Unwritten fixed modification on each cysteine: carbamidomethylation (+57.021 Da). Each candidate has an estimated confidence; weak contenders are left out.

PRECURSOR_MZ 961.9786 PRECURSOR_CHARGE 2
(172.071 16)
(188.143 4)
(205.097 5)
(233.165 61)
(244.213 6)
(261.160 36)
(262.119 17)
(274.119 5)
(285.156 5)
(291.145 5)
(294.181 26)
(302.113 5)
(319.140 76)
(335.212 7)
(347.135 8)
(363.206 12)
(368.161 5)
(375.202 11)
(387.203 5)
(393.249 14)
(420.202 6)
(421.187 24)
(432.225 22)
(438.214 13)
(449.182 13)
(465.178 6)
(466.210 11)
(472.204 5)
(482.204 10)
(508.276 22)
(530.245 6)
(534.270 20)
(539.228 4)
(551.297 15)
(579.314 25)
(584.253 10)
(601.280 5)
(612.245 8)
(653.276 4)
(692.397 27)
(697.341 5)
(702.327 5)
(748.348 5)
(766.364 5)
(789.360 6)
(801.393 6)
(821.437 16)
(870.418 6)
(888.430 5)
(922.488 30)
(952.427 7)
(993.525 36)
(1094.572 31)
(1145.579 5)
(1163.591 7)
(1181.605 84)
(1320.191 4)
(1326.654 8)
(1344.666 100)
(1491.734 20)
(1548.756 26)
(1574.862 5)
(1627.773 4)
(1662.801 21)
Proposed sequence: IFNGFYSTATELADVFK [99%]
Modified residues: none; Elemental formula: C91H131N19O27; Calculated mass: 1921.9462 Da; Mass error: -1.8 ppm; Backbone bonds with an ion: 13 of 16; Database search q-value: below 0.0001; Species: Entamoeba histolytica; Neutral mass: 1921.943 Da; Order not fixed by the main ion series: I1-F2, F5-Y6, F16-K17
Ion assignments:
(172.071 16) <int NG>
(188.143 4) <n/a>
(205.097 5) <int GF>
(233.165 61) <a2>
(244.213 6) <n/a>
(261.160 36) <b2>
(262.119 17) <int FN>
(274.119 5) <n/a>
(285.156 5) <n/a>
(291.145 5) <n/a>
(294.181 26) <y2>
(302.113 5) <n/a>
(319.140 76) <int FNG>
(335.212 7) <n/a>
(347.135 8) <n/a>
(363.206 12) <n/a>
(368.161 5) <int GFY>
(375.202 11) <b3>
(387.203 5) <n/a>
(393.249 14) <y3>
(420.202 6) <n/a>
(421.187 24) <n/a>
(432.225 22) <b4>
(438.214 13) <n/a>
(449.182 13) <n/a>
(465.178 6) <n/a>
(466.210 11) <int FNGF>
(472.204 5) <n/a>
(482.204 10) <int NGFY>
(508.276 22) <y4>
(530.245 6) <n/a>
(534.270 20) <n/a>
(539.228 4) <n/a>
(551.297 15) <n/a>
(579.314 25) <y5>
(584.253 10) <n/a>
(601.280 5) <n/a>
(612.245 8) <n/a>
(653.276 4) <n/a>
(692.397 27) <y6>
(697.341 5) <n/a>
(702.327 5) <n/a>
(748.348 5) <n/a>
(766.364 5) <y14-NH3^2>
(789.360 6) <n/a>
(801.393 6) <n/a>
(821.437 16) <y7>
(870.418 6) <n/a>
(888.430 5) <n/a>
(922.488 30) <y8>
(952.427 7) <n/a>
(993.525 36) <y9>
(1094.572 31) <y10>
(1145.579 5) <n/a>
(1163.591 7) <y11-H2O>
(1181.605 84) <y11>
(1320.191 4) <n/a>
(1326.654 8) <n/a>
(1344.666 100) <n/a>
(1491.734 20) <y13>
(1548.756 26) <y14>
(1574.862 5) <n/a>
(1627.773 4) <n/a>
(1662.801 21) <y15>

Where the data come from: Sample from Entamoeba histolytica HM-1:IMSS. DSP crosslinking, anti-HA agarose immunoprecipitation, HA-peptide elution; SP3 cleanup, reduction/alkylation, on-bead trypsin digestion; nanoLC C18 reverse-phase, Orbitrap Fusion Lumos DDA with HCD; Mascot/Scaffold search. Sample conditions: strain: HM-1:IMSS; material: trophozoites; genotype: HA-EhRacM overexpression; treatment: DSP crosslinking; medium: BIS medium; extract: anti-HA co-immunoprecipitation eluate. Protease: trypsin. MS used: Orbitrap Fusion Lumos.